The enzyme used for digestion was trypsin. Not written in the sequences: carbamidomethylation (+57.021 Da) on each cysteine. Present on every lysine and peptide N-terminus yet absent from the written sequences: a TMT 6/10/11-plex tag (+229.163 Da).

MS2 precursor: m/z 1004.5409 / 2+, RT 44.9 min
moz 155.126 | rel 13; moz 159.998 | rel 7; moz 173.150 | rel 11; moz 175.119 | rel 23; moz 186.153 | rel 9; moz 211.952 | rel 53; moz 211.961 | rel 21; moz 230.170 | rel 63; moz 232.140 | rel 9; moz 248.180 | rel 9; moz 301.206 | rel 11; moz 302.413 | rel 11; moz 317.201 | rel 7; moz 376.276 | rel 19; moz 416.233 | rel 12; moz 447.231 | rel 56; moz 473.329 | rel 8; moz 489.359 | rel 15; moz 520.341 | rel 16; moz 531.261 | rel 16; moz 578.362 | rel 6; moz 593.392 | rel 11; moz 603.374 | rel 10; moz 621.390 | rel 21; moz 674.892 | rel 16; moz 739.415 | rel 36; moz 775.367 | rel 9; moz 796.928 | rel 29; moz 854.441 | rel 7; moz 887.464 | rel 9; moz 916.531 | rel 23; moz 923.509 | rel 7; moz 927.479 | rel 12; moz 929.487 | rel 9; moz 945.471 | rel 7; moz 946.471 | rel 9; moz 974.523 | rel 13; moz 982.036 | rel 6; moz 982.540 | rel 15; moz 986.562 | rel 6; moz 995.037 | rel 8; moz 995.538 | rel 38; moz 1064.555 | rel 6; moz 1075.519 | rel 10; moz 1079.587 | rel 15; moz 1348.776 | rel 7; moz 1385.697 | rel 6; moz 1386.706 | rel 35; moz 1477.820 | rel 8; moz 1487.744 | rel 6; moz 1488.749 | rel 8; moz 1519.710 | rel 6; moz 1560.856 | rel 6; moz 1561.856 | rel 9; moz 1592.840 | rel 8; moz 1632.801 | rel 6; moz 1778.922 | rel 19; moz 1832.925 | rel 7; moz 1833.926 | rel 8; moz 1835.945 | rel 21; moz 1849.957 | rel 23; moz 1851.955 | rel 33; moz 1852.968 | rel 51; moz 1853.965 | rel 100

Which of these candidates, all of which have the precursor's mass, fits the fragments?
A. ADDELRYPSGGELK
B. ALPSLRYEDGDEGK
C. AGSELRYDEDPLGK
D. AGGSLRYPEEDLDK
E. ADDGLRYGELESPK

Pick A, ADDELRYPSGGELK.

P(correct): 0.99
What each peak is:
230.170	intact tag
301.206	b1
376.276	y1
416.233	b2
489.359	y2
531.261	b3
674.892	y10^2
739.415	y11^2
796.928	y12^2
854.441	y13^2
916.531	y7
929.487	b6
995.538	prec-H2O^2
1075.519	b7-NH3
1079.587	y8
1348.776	y10
1477.820	y11
1519.710	b12
1592.840	y12
1632.801	b13